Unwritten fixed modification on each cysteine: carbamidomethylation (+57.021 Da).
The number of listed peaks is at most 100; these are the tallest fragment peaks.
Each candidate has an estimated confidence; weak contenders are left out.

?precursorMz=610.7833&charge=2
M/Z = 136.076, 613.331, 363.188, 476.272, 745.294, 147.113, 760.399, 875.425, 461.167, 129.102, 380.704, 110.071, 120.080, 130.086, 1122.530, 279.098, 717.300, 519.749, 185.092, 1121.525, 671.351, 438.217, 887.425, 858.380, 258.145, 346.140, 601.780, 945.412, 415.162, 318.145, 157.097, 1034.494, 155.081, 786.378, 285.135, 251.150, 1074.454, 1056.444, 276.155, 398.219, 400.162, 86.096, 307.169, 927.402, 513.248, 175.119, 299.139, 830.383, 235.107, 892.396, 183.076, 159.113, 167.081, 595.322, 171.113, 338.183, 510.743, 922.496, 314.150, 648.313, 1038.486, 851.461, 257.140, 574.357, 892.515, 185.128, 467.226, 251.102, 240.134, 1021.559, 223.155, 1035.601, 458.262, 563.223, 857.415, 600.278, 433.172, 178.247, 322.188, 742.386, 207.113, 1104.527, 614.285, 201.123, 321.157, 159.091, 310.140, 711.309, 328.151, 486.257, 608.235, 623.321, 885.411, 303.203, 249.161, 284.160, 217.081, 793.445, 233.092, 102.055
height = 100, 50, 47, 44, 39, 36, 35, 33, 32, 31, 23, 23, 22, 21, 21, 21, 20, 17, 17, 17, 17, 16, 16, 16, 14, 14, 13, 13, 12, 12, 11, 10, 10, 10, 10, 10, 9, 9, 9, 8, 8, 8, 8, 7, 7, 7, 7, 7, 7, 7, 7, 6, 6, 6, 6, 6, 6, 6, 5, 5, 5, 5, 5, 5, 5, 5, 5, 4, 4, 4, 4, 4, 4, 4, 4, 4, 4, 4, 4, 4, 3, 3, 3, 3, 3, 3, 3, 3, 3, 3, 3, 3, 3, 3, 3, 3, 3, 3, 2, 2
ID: (pyro)-QAYDFHLSEK
Estimated confidence: confident
Other candidates: none close
Monoisotopic mass: 1219.5510 Da | Mass error: +0.9 ppm | Intensity explained: 77% | Backbone bonds with an ion: 8 of 9 | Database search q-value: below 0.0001 | Measured neutral mass: 1219.552 Da
Peaks accounted for: 86.096 (imm(L/I)); 102.055 (imm(E)); 110.071 (imm(H)); 120.080 (imm(F)); 129.102 (y1-H2O); 130.086 (y1-NH3); 136.076 (imm(Y)); 147.113 (y1); 155.081 (a2); 183.076 (b2); 201.123 (internal-LS); 207.113 (internal-AY-CO); 217.081 (internal-SE); 223.155 (internal-HL-CO); 235.107 (internal-AY); 251.102 (internal-YD-CO); 251.150 (internal-HL); 257.140 (internal-FH-CO); 258.145 (y2-H2O); 276.155 (y2); 279.098 (internal-YD); 285.135 (internal-FH); 307.169 (y5++); 318.145 (a3); 338.183 (internal-HLS); 346.140 (b3); 363.188 (y3); 380.704 (y6++); 398.219 (internal-FHL); 400.162 (internal-DFH); 433.172 (a4); 438.217 (y7++); 458.262 (y4-H2O); 461.167 (b4); 467.226 (internal-HLSE); 476.272 (y4); 510.743 (y8-H2O++); 513.248 (internal-DFHL); 519.749 (y8++); 563.223 (internal-YDFH); 595.322 (y5-H2O); 601.780 (prec-H2O++); 608.235 (b5); 613.331 (y5); 717.300 (a6); 742.386 (y6-H2O); 745.294 (b6); 760.399 (y6); 830.383 (a7); 857.415 (y7-H2O); 858.380 (b7); 875.425 (y7); 927.402 (b8-H2O); 945.412 (b8); 1038.486 (y8); 1056.444 (b9-H2O); 1074.454 (b9)

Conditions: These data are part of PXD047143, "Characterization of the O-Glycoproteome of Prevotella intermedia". Sample organism: Prevotella intermedia ATCC 25611 = DSM 20706. Conditions of this sample: strain: ATCC 25611. Proteolysis: trypsin. Acquisition instrument: Orbitrap Fusion Lumos.